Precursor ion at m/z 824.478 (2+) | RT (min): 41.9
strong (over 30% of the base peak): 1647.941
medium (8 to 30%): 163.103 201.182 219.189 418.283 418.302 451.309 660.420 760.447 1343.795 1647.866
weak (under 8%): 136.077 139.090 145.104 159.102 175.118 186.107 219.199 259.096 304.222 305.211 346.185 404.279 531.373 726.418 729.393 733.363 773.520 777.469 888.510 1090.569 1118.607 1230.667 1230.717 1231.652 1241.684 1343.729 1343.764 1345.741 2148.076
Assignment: [iTRAQ8plex]-LLELDLAQSVSR
Confidence in the match: 90%
Modified residues: an iTRAQ 8-plex tag on the N-terminus
Calculated monoisotopic mass: 1646.9510 Da
Intensity explained: 13%
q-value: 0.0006
Order not shown by the fragments: D5-S11
Ions assigned:
  175.118 y1
  1230.667 y11
  418.302 b1
  531.373 b2
  660.420 b3
  773.520 b4
  305.211 tag ion

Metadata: Origin (species): Arachis hypogaea. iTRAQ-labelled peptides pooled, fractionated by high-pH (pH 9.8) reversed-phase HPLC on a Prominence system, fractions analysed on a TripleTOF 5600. The sample: run type: fraction series; material: shell; extract: high-pH reversed-phase peptide fraction; itraq channels: mixed treatment conditions. The proteins underwent trypsin digestion. For these measurements the instrument was TripleTOF 5600.